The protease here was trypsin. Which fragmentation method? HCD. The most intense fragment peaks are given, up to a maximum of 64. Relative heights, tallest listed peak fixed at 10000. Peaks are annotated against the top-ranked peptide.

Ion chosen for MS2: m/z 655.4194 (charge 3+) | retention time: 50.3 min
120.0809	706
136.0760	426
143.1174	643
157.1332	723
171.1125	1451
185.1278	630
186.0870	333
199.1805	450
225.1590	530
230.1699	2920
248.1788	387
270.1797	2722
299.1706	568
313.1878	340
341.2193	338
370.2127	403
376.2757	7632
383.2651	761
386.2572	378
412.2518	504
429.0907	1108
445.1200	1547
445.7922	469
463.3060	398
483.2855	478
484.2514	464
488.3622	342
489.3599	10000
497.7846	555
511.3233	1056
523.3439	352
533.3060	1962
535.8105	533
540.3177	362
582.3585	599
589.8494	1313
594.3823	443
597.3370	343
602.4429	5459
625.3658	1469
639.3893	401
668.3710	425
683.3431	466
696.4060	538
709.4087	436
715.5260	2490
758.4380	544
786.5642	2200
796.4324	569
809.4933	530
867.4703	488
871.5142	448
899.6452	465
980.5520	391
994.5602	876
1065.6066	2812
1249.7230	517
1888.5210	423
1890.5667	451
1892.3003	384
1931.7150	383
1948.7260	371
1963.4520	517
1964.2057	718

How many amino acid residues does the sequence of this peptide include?
It has 19 residues.

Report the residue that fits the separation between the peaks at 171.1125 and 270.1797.
The match is valine (V): gap 99.0672, residue mass 99.0684.

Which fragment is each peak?
m/z 376.28: y1
m/z 489.36: y2
m/z 602.44: y3
m/z 715.53: y4
m/z 786.56: y5
m/z 899.65: y6
m/z 171.11: b2
m/z 270.18: b3
m/z 383.27: b4
m/z 511.32: b6
m/z 582.36: b7
m/z 696.41: b9
m/z 809.49: b10
m/z 994.56: b12
m/z 1065.61: b13
m/z 1249.72: b15
m/z 143.12: a2
m/z 157.13: internal AL-CO
m/z 185.13: internal AL
m/z 186.09: internal GQ
m/z 299.17: internal IGQ
m/z 313.19: internal QAL
m/z 341.22: internal AVLG
m/z 230.17: intact tag

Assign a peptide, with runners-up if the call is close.
  VAVLGAAGGIGQALALLLK[+229.1629] | highly likely

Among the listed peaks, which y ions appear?
y1, y2, y3, y4, y5 and y6.

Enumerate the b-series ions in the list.
b2, b3, b4, b6, b7, b9, b10, b12, b13 and b15.